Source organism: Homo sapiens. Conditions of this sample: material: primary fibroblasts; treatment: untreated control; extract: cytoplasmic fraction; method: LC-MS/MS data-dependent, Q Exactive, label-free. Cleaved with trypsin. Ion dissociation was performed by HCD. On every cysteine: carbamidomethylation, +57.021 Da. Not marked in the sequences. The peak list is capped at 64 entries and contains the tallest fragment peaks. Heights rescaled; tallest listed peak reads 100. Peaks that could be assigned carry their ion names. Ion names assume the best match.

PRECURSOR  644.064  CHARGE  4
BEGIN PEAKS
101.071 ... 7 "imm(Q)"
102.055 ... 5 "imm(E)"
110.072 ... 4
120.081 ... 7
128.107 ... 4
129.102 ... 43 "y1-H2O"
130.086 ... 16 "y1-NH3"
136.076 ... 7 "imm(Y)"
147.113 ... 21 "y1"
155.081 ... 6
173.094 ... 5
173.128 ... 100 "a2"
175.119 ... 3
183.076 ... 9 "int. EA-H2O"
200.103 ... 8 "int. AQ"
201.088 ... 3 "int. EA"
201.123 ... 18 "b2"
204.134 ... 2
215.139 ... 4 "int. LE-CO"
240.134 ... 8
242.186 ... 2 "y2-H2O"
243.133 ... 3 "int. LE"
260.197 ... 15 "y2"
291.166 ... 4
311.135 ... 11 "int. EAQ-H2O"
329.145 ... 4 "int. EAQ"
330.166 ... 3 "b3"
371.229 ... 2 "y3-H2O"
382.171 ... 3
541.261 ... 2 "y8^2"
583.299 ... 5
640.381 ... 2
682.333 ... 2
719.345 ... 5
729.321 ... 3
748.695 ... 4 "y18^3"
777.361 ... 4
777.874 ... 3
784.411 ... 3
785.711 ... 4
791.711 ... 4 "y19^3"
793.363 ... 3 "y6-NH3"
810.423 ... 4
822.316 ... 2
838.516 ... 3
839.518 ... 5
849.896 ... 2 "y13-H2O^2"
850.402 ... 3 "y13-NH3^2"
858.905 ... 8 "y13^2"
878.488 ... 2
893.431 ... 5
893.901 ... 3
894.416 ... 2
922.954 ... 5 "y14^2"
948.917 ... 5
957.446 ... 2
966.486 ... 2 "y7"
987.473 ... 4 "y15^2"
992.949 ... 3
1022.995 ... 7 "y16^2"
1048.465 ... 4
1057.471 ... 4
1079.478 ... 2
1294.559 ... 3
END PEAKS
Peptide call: SLEAQAEKYSQKEDRYEEEIK (prob. 0.99)
Modifications: none
Theoretical neutral mass: 2572.2293 Da
Intensity explained: 72%
Bond coverage: 10 of 20
Protein: Tropomyosin alpha-1 chain (TPM1, P09493)
Residues: 206-226
Protein's organism: Homo sapiens
Observed mass: 2572.227 Da